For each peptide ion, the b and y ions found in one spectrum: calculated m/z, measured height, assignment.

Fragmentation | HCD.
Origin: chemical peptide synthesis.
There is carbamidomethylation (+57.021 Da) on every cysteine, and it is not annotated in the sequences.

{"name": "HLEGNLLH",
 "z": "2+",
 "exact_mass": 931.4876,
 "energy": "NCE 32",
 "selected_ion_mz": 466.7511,
 "Mz": [156.077,251.150,269.161,380.193,551.257,553.309,664.341,682.352,777.425],
 "abundance": [10000,3201,1100,500,1300,800,2700,1600,400],
 "assignment": ["y1","b2","y2","b3","b5","y5","b6","y6","b7"]}

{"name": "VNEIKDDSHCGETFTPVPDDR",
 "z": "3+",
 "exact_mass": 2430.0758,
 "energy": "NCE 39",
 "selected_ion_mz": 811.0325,
 "Mz": [175.119,214.119,290.146,343.161,405.173,456.245,502.226,601.294,698.347,799.394,814.394,946.463,1038.485,1047.510,1233.575,1393.605,1530.664],
 "abundance": [5601,3701,10000,3799,300,200,4299,900,5801,1899,400,1400,300,1400,1600,1100,300],
 "assignment": ["y1","b2","y2","b3","y3","b4","y4","y5","y6","y7","b7","y8","b9","y9","y11","y12","y13"]}

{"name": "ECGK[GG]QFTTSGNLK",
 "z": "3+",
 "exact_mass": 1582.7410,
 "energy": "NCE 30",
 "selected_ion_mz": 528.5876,
 "Mz": [147.113,260.197,290.081,310.174,360.698,374.240,431.261,518.293,577.251,589.240,619.341,647.841,719.325,720.389,727.856,867.457,995.516],
 "abundance": [900,600,800,400,200,400,1899,5498,200,400,10000,600,500,6201,300,2500,600],
 "assignment": ["y1","y2","b2","y6++","y7++","y3","y4","y5","b9++","b4","y6","y11++","b12++","y7","y12++","y8","y9"]}

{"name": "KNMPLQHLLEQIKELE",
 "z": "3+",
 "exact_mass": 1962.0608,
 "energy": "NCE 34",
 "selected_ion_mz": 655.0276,
 "Mz": [148.060,261.145,374.186,390.187,425.224,471.238,481.766,518.282,538.308,584.323,602.829,626.351,631.366,666.858,712.381,723.400,759.425,787.448,795.448,849.440,851.969,860.969,888.467,917.990,962.524,1001.551,1075.608,1114.635,1204.651,1251.694,1332.709],
 "abundance": [10000,4255,2553,426,8935,638,4255,5319,1916,1490,3405,1277,1916,6171,5532,4468,851,1490,2979,3618,1703,1277,2127,1490,851,2766,426,638,1064,426,426],
 "assignment": ["y1","y2","b3","y3","b7++","b4","b8++","y4","b9++","b5","b10++","y10++","y5","b11++","b6","b12++","y6","b13++","y13++","b7","b14++","y14++","y7","y15++","b8","y8","b9","y9","b10","y10","b11"]}

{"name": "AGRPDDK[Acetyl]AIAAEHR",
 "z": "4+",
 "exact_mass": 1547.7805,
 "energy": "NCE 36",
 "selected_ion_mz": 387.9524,
 "Mz": [129.066,156.593,175.119,256.632,285.167,292.151,312.178,313.179,348.693,391.693,427.212,441.220,497.247,512.258,583.295,584.291,612.274,696.379,767.416,782.379,853.416],
 "abundance": [300,500,4099,800,2100,1000,6001,800,200,1100,400,1899,2500,4500,10000,3000,2900,1600,600,1899,400],
 "assignment": ["b2","y2++","y1","y4++","b3","y5++","y2","y8+++","y6++","b7++","b8++","y3","b5","y4","y5","y10++","b6","y6","y7","b7","b8"]}

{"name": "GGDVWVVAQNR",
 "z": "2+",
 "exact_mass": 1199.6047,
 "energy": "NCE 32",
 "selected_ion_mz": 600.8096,
 "Mz": [115.050,175.119,230.077,289.162,329.146,417.220,436.741,488.258,515.225,587.326,614.293,686.394,713.362,784.399,872.474,971.542],
 "abundance": [300,600,4700,700,2500,1500,200,4800,2500,10000,1400,9502,400,100,9399,200],
 "assignment": ["b2","y1","b3","y2","b4","y3","y7++","y4","b5","y5","b6","y6","b7","b8","y7","y8"]}

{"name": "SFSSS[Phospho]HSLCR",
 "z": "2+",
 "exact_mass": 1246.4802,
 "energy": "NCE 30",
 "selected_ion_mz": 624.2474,
 "Mz": [175.119,235.108,322.140,335.150,420.165,448.234,463.681,507.197,580.731,839.323,926.355,1013.387],
 "abundance": [2800,6201,1700,1700,2000,1700,3000,10000,2400,2000,2100,5498],
 "assignment": ["y1","b2","b3","y2","y6++","y3","y7++","y8++","y9++","y6","y7","y8"]}

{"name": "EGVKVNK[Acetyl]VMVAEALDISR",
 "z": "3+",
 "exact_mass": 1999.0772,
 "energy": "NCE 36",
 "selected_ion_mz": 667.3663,
 "Mz": [175.119,187.071,262.151,375.235,399.229,448.764,490.262,513.303,514.284,603.346,627.346,674.383,797.452,803.426,874.463,896.520,973.531,1027.560,1104.572],
 "abundance": [3701,600,500,4299,2100,1700,2000,500,600,3000,600,4600,2800,5698,10000,2900,4900,700,3601],
 "assignment": ["y1","b2","y2","y3","b7++","b8++","y4","b5","b9++","y5","b6","y6","b7","y7","y8","b8","y9","b9","y10"]}

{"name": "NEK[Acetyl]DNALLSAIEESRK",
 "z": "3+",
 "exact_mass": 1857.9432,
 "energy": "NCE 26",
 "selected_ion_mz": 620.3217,
 "Mz": [147.113,244.093,357.656,381.211,390.246,414.198,416.730,460.246,470.740,516.788,519.289,529.225,573.330,608.848,648.331,665.870,714.305,723.383,761.415,808.436,827.389,832.452,872.957,919.484,1032.568,1098.543,1145.652],
 "abundance": [600,2300,200,700,600,2300,400,1801,800,900,800,200,1000,1200,2600,2800,900,9199,1700,10000,1100,1200,600,3000,1400,200,200],
 "assignment": ["y1","b2","b6++","y6++","y3","b3","y7++","y8++","b8++","y9++","y4","b4","y10++","y11++","y5","y12++","b6","y13++","y6","y14++","b7","y7","y15++","y8","y9","b10","y10"]}